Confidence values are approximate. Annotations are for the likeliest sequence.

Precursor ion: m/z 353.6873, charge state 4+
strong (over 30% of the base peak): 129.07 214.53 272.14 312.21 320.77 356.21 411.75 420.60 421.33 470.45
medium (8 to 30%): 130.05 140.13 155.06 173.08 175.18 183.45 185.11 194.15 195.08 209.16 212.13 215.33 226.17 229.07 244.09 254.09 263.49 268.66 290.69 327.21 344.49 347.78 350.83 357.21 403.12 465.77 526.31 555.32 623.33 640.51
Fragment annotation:
356.21 → y6^2+
320.77 → y5^2+
470.45 → y8^2+
420.60 → y7^2+
272.14 → y2
623.33 → y5-NH3
555.32 → b5-NH3
175.18 → y1
640.51 → y5
327.21 → b3-H2O
212.13 → b2-H2O
Interpretation: QTDKVEAPDRPR 0.99
PTMs: none; Theoretical neutral mass: 1410.7215 Da; Precursor error: -1.0 ppm; Source protein: Uncharacterized protein (KEC54_26920, A0A2N9AIA9); Residues: 6-17

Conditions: Material from Methylorubrum extorquens PA1 was analysed. Conditions of this sample: strain: PA1; material: bacterial cells; setting: in planta (Arabidopsis thaliana phyllosphere). The peptides result from digestion with trypsin. Instrument: Orbitrap Fusion (fragmentation by HCD). Fragments were measured at unit resolution, so match them within 0.5 m/z.